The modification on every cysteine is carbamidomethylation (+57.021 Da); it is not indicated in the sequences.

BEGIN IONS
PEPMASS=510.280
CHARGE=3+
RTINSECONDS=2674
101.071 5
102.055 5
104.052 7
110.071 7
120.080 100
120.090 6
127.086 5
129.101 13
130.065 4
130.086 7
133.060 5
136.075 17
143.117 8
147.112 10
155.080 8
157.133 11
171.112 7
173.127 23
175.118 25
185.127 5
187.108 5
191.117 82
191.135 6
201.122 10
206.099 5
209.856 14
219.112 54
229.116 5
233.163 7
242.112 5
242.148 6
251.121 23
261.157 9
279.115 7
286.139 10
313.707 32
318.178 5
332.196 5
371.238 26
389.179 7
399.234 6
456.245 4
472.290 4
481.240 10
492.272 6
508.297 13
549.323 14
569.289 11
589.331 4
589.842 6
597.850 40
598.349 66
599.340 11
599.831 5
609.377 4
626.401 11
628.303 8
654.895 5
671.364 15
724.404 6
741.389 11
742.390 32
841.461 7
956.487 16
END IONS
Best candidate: AFLAGLDVAYHPVR
ID confidence: secure, 99%
Modifications: none
Intensity explained: 52%
Cleavages seen: 9 of 13
Precursor neutral mass: 1527.818 Da
Peak annotations: 110.071 [imm(H)], 120.080 [imm(F)], 136.075 [imm(Y)], 143.117 [internal GL-CO], 157.133 [internal LA-CO], 171.112 [internal GL], 175.118 [y(1)], 185.127 [internal LA], 191.117 [a(2)], 201.122 [internal LD-CO], 219.112 [b(2)], 229.116 [internal LD], 233.163 [internal FL-CO], 242.148 [internal LAG], 261.157 [internal FL], 286.139 [internal GLD], 332.196 [b(3)], 371.238 [y(3)], 508.297 [y(4)], 671.364 [y(5)], 742.390 [y(6)], 841.461 [y(7)], 956.487 [y(8)]

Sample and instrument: The enzyme used for digestion was trypsin. The experiment used Q Exactive HF-X as its mass spectrometer.